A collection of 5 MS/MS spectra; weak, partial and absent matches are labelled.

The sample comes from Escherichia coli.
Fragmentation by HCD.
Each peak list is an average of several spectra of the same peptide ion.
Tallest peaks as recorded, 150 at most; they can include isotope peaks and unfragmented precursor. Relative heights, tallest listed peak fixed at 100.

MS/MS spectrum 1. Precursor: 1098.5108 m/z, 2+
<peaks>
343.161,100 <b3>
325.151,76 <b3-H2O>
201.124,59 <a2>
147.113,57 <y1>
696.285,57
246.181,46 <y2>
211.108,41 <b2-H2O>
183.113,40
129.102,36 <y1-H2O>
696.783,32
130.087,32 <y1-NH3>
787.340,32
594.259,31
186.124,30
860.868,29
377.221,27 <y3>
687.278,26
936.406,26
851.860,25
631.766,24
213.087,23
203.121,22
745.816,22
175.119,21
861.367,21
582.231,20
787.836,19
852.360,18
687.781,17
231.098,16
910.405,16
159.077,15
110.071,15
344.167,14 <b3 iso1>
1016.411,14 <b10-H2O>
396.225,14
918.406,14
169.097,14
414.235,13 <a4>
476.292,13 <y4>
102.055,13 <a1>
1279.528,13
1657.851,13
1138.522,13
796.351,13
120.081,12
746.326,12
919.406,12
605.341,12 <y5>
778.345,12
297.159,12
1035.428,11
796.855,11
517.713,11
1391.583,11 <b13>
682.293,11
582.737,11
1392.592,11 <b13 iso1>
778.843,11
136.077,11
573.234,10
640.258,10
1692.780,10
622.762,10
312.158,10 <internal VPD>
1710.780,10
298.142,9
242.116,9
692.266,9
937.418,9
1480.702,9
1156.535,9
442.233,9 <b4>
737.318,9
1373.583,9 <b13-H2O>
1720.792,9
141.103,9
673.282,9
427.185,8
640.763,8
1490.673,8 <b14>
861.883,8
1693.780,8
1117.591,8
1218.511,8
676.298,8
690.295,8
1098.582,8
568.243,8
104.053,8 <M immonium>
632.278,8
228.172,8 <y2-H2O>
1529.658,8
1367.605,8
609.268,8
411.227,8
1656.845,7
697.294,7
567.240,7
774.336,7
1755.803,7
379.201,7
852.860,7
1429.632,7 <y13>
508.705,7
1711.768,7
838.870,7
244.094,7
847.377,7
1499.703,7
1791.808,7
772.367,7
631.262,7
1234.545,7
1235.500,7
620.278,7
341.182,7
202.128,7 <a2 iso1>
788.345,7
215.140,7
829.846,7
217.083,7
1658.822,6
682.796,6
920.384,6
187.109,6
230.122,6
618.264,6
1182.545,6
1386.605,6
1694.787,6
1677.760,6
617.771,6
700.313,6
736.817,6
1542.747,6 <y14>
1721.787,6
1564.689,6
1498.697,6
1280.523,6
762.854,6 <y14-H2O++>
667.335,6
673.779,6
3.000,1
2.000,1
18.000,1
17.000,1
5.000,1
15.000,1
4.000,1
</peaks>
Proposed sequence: EVNVPDIGGDEVEVTEVMVK plus a potassium ion in place of a proton (+37.956 Da), site not determined
Assignment confidence: near certain, 99%
Protein: Dihydrolipoyllysine-residue acetyltransferase component of pyruvate dehydrogenase complex (aceF, P06959)

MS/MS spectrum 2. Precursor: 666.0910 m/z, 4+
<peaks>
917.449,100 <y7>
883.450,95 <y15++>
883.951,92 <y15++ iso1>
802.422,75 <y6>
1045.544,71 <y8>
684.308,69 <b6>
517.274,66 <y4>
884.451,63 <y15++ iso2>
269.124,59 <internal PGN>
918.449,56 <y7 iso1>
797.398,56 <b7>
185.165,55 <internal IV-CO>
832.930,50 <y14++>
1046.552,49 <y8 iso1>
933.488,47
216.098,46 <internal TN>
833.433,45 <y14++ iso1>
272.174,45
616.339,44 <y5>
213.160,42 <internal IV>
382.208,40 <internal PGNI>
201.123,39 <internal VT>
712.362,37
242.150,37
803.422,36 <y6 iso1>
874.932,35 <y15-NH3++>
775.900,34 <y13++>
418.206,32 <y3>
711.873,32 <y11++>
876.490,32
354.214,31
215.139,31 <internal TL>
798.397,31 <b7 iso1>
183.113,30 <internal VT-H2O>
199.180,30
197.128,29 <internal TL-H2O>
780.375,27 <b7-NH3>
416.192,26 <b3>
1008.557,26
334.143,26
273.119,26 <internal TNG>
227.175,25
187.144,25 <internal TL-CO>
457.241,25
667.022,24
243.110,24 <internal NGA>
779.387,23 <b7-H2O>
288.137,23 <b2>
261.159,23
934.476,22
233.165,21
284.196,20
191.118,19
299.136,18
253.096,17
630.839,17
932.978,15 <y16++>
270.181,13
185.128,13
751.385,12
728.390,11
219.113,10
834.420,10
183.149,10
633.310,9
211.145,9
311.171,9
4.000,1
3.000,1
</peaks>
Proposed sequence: WTQPGNIVTNGAYTLKDWVVNER
Assignment confidence: near certain, 99%
Calculated mass: 2660.3347 Da
Bond coverage: 14 of 22
Protein: Periplasmic oligopeptide-binding protein OppA (oppA, P23843)
Stretches of unproven order: W1-T2, P4-N6, G11-A12, Y13-L15, N21-R23

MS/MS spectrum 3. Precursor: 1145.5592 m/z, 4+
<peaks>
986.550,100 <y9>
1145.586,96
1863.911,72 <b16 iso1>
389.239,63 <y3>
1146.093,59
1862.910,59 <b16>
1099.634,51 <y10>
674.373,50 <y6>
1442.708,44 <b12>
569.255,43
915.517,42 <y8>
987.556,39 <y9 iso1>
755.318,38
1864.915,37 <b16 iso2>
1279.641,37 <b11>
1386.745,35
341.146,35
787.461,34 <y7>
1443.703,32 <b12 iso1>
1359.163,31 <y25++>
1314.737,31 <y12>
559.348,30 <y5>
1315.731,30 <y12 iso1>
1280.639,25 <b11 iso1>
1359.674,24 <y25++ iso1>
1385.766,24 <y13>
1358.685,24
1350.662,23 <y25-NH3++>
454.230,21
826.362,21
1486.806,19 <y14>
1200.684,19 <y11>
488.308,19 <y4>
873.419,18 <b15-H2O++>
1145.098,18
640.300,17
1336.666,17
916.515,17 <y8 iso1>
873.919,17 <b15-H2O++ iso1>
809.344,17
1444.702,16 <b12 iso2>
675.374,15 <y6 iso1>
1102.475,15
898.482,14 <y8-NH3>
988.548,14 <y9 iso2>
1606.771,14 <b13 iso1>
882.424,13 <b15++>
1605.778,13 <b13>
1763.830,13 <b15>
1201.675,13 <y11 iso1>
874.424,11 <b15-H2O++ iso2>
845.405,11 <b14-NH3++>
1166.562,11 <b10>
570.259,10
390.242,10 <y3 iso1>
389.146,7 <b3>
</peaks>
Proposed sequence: WSDVVIHNNTLYYTGVPEN(deam)LDADAFEQTANTLAQIDAVLEK
Assignment confidence: very likely, 95%
Calculated mass: 4578.2078 Da
Bond coverage: 19 of 40
Protein: RutC family protein YoaB (yoaB, P0AEB7)
Stretches of unproven order: W1-D3, V4-T10, T14-G15, P17-Q27, L39-K41

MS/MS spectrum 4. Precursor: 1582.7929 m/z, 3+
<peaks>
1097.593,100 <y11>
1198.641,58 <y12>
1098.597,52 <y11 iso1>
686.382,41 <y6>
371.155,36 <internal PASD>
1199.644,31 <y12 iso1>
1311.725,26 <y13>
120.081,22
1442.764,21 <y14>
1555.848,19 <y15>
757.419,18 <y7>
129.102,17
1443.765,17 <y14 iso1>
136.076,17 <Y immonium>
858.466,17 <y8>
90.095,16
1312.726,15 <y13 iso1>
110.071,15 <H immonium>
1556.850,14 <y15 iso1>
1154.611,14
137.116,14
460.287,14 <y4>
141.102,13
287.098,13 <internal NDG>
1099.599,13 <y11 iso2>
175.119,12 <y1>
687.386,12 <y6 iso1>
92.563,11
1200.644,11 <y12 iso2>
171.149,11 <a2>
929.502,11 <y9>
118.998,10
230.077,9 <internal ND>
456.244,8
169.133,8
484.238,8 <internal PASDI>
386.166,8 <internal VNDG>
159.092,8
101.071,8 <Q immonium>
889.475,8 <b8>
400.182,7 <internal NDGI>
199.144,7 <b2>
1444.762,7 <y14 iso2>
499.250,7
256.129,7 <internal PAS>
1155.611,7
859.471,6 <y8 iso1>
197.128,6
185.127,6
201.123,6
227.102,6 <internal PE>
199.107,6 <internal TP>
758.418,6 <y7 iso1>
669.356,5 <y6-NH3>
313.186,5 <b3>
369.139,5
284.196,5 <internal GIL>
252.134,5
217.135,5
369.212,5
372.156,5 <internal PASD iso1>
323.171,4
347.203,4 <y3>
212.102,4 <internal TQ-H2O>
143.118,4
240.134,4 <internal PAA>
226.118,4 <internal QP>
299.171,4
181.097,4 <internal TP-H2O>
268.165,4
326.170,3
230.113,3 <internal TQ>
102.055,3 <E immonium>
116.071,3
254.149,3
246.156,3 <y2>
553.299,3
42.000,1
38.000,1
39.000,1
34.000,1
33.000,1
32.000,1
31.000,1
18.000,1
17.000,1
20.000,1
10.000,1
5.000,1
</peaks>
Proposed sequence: VVNDGIKYVIGHLCSSSTQPASDIYEDEGILMITPAATAPELTAR
Assignment confidence: very likely, 90%
Calculated mass: 4745.3568 Da
Bond coverage: 16 of 44
Protein: Leu/Ile/Val-binding protein (livJ, P0AD96)
Stretches of unproven order: D4-Y8, V9-I30, P35-A36, P40-E41

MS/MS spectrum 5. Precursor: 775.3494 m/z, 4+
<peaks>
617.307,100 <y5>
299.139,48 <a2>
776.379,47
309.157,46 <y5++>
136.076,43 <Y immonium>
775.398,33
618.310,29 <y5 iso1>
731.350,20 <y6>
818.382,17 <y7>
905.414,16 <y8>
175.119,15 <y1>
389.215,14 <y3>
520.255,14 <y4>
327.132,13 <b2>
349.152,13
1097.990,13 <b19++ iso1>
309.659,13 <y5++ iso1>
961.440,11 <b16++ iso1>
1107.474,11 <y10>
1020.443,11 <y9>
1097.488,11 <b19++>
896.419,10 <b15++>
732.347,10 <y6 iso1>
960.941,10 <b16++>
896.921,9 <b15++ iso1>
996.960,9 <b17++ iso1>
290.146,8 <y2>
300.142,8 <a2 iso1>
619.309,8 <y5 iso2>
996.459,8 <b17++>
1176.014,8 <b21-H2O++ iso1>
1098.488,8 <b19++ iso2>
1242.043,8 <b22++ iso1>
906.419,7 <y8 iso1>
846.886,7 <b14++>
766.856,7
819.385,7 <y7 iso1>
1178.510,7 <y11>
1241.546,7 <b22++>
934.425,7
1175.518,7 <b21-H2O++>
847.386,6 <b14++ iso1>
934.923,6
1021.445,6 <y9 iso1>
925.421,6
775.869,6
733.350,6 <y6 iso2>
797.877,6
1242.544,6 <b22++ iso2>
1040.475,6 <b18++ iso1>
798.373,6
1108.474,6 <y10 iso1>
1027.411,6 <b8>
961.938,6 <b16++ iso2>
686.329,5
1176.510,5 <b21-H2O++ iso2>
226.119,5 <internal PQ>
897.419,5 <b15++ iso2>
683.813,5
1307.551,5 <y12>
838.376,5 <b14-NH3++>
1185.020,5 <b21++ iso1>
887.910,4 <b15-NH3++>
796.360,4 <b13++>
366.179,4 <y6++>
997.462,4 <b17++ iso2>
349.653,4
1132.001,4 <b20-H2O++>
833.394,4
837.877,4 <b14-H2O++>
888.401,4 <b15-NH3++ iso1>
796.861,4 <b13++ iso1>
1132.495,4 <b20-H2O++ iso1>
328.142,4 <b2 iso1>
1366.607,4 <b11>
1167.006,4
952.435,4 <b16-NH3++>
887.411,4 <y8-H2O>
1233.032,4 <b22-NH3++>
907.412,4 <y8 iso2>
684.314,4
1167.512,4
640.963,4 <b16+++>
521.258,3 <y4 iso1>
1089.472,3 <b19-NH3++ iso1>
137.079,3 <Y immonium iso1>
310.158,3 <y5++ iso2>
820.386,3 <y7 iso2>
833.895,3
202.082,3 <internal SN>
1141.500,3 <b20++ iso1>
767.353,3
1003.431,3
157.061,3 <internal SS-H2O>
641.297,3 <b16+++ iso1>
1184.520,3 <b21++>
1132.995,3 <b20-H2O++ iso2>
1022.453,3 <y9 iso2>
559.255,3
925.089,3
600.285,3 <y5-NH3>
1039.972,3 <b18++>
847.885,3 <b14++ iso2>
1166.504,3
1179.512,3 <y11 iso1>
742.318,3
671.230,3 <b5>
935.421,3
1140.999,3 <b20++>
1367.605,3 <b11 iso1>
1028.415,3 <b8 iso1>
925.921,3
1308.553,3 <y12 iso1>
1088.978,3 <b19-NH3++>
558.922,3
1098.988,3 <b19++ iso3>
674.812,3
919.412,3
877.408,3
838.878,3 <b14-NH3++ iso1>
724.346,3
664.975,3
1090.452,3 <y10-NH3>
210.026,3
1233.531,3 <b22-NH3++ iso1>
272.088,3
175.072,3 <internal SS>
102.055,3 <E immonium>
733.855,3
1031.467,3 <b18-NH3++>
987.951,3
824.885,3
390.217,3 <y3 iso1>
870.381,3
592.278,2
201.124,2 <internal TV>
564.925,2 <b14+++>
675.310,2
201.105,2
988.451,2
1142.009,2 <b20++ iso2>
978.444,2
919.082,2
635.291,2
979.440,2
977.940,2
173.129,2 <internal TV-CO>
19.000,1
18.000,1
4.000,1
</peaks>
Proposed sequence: YYNN(deam)DAREPKNPQTVEASDSSNPMVDR
Assignment confidence: toss-up, 50%
Alternatives: YYN(deam)NDAREPKNPQTVEASDSSNPMVDR (toss-up, 45%)